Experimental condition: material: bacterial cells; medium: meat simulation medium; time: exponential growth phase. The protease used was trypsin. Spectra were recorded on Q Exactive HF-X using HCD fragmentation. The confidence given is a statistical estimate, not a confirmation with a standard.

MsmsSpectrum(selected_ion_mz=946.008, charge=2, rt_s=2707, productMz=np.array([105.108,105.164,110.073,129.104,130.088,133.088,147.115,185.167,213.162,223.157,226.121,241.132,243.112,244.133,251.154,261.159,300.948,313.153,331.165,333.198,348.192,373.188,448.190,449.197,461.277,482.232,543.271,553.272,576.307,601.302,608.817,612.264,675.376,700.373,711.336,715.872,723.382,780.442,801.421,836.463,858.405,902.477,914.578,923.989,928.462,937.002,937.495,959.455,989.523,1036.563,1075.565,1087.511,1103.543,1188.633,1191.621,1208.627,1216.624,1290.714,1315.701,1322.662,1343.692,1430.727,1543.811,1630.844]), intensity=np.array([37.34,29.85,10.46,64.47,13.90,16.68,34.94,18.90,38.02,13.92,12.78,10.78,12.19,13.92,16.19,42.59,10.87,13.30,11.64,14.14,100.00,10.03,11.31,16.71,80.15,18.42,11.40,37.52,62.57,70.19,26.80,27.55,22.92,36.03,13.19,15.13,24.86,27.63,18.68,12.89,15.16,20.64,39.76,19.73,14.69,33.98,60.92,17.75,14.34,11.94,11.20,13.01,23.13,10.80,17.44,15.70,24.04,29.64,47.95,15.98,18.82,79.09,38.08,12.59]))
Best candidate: TRDIDVTTSNLVDISNK
Est. probability: 0.99
Mods: none | Formula: C78H135N23O31 | Calculated mass: 1889.9694 Da | Intensity explained: 66% | Cleavages seen: 12 of 16 | Precursor neutral mass: 1890.001 Da
Assigned peaks: y1 = 147.115; y2 = 261.159; y3 = 348.192; y4 = 461.277; y5 = 576.307; y6 = 675.376; y9 = 989.523; y11 = 1191.621; y12 = 1290.714; b3 = 373.188; b5 = 601.302; b6 = 700.373; b7 = 801.421; b8 = 902.477; b10 = 1103.543; b11 = 1216.624; b11++ = 608.817; b12 = 1315.701; b13 = 1430.727; b13++ = 715.872; b14 = 1543.811; b15 = 1630.844; y1-H2O = 129.104; y1-NH3 = 130.088; y2-NH3 = 244.133; y3-NH3 = 331.165; b2-NH3 = 241.132; b10-H2O++ = 543.271; a11 = 1188.633; prec-H2O++ = 937.002; prec-NH3++ = 937.495; internal-LV-CO = 185.167; internal-LV = 213.162